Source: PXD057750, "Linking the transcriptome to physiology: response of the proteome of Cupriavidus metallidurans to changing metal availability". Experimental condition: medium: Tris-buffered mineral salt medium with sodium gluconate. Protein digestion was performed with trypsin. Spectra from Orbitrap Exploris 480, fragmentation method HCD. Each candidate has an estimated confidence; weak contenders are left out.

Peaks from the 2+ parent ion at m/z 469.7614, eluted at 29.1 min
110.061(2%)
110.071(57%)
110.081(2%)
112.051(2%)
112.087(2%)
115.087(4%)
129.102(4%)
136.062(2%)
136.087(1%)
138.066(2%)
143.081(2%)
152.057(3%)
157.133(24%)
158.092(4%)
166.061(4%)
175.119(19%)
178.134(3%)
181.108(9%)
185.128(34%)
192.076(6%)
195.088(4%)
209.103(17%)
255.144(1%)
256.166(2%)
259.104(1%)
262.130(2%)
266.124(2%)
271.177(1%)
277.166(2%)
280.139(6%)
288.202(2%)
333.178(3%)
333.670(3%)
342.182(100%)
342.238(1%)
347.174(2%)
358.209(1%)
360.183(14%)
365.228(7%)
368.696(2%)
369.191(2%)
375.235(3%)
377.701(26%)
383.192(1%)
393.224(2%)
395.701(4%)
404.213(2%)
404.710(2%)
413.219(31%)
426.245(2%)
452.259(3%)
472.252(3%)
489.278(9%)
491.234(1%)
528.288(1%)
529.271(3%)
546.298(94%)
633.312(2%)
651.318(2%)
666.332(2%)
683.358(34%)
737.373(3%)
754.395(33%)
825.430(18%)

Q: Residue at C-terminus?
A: Arginine, written R.

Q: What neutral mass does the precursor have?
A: Subtract 1.00728 from the m/z and multiply the result by 2: 937.508 Da.

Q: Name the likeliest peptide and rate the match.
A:
#1 IAAHGNSIR	0.99

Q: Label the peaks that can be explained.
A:
110.071 imm(H)
112.087 imm(R-NH3)
115.087 internal AA-CO
143.081 internal AA
157.133 a2
158.092 y1-NH3
175.119 y1
181.108 internal AH-CO
185.128 b2
195.088 internal HG
209.103 internal AH
256.166 b3
259.104 internal GNS
266.124 internal AHG
271.177 y2-NH3
280.139 internal AAH
288.202 y2
333.178 y6-H2O^2+
333.670 y6-NH3^2+
342.182 y6^2+
358.209 y3-NH3
365.228 a4
368.696 y7-H2O^2+
369.191 y7-NH3^2+
375.235 y3
377.701 y7^2+
393.224 b4
404.213 y8-H2O^2+
404.710 y8-NH3^2+
413.219 y8^2+
472.252 y4-NH3
489.278 y4
528.288 y5-H2O
529.271 y5-NH3
546.298 y5
633.312 b7-H2O
651.318 b7
666.332 y6-NH3
683.358 y6
737.373 y7-NH3
754.395 y7
825.430 y8

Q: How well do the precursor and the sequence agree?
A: With a calculated m/z of 469.7620, the error comes to -1.2 ppm.

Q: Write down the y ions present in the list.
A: y1, y2, y3, y4, y5, y6, y7 and y8.

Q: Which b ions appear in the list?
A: b2, b3, b4 and b7.

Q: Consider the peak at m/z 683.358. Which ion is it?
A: m/z 683.358 is due to y6, that is, the last 6 residues (HGNSIR), charge 1+.